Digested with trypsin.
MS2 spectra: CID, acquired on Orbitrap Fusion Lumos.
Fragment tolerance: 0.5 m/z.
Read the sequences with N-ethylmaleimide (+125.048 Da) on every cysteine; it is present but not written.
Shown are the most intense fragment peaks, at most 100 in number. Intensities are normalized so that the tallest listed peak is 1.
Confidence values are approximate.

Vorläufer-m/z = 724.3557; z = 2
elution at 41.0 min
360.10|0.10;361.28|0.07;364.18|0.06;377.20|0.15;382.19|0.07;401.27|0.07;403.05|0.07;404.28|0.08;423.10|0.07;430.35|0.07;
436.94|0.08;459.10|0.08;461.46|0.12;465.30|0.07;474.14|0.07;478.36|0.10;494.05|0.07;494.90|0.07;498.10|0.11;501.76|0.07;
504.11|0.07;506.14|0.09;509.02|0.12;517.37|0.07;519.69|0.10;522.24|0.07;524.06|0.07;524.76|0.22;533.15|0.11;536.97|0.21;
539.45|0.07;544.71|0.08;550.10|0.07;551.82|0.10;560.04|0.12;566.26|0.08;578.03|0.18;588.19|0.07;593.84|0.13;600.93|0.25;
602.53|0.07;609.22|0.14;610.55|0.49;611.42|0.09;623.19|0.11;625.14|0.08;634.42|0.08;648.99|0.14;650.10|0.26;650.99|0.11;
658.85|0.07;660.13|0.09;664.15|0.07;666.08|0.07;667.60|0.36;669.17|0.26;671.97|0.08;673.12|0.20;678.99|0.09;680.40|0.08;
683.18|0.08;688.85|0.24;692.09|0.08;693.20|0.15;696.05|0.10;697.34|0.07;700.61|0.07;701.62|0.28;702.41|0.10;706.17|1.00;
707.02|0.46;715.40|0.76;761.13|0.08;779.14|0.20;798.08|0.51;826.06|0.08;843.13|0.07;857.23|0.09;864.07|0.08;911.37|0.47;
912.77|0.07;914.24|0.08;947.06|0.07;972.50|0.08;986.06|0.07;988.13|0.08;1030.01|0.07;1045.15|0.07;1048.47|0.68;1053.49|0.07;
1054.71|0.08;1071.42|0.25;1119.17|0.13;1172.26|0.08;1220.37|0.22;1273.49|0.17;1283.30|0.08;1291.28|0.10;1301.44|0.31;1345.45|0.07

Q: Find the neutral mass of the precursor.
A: 1446.697 Da, where the mass equals 2 times (m/z − 1.00728).

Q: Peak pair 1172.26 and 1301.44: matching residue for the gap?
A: A gap of 129.18 fits glutamate (E), residue mass 129.04.

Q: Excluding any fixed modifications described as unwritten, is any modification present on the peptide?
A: Nope.

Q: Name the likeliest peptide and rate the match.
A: INTAHIEYETEK [99%]

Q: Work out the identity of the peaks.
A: precursor-H2O 2+ = 715.40, y8 = 1048.47, y6 = 798.08, y10 2+ = 610.55, y7 = 911.37, y11 2+ = 667.60, b11 = 1301.44, b6 = 650.10, y5 = 669.17, b9 = 1071.42, y8 2+ = 524.76, y10 = 1220.37, b5 = 536.97, b7 = 779.14, y3 = 377.20, a5 = 509.02, b6 13C = 650.99, y3-NH3 = 360.10, y4 = 506.14, b11-H2O = 1283.30, b7-H2O = 761.13, b10 = 1172.26, b9-H2O = 1053.49, b4-H2O = 382.19

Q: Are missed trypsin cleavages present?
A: None.